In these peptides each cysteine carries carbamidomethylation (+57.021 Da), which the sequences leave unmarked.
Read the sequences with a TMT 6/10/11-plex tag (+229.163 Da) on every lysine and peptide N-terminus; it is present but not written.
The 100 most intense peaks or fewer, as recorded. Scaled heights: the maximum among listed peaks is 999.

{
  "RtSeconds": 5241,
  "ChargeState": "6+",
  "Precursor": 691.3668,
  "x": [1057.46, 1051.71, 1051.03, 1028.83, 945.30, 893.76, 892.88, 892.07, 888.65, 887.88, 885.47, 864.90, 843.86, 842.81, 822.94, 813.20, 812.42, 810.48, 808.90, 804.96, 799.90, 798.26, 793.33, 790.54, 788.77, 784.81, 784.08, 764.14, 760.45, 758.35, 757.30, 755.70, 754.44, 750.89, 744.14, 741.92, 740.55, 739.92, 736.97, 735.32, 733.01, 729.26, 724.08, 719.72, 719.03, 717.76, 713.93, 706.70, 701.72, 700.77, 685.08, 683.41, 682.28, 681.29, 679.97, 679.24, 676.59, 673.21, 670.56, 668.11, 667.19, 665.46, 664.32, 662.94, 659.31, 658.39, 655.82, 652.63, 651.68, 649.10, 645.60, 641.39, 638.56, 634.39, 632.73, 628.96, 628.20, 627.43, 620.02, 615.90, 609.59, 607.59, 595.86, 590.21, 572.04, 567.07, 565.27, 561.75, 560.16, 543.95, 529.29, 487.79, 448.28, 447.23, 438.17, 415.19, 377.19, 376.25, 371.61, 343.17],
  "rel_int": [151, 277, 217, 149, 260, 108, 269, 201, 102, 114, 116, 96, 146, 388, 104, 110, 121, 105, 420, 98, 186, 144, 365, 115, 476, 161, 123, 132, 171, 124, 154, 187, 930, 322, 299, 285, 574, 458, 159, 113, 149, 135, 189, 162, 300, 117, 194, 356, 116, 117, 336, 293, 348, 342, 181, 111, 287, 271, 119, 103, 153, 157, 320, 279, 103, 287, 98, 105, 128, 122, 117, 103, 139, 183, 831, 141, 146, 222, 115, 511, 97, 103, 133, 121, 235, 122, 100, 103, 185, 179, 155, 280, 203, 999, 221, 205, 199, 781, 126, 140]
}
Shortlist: {"GWVLGPNNYYSFASQQQKPEDSTIPSTELAK": "99%"}
PTMs: only the fixed ones
Calculated mass: 4142.1569 Da
Precursor mass error: +0.1 ppm
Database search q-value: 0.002
From protein: 26S proteasome non-ATPase regulatory subunit 8 (Psmd8, Q9CX56)
Measured neutral mass: 4142.157 Da
Order not fixed by the main ion series: G1-Q16, Q17-K18, P19-S26, T27-L29
Explained peaks: 376.25 y1, 377.19 y1+i, 447.23 y2, 448.28 y2+i, 790.54 y5, 808.90 y13^2, 1051.71 y15^2

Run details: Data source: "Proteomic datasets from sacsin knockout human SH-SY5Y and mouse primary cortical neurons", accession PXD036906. Organism: Mus musculus. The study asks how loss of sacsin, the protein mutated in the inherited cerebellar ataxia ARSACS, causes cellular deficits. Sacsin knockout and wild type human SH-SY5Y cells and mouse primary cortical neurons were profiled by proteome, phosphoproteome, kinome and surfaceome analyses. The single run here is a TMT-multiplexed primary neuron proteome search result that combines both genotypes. Enzyme: trypsin. Which fragmentation method? CID. Fragments were measured at unit resolution, so match them within 0.5 m/z.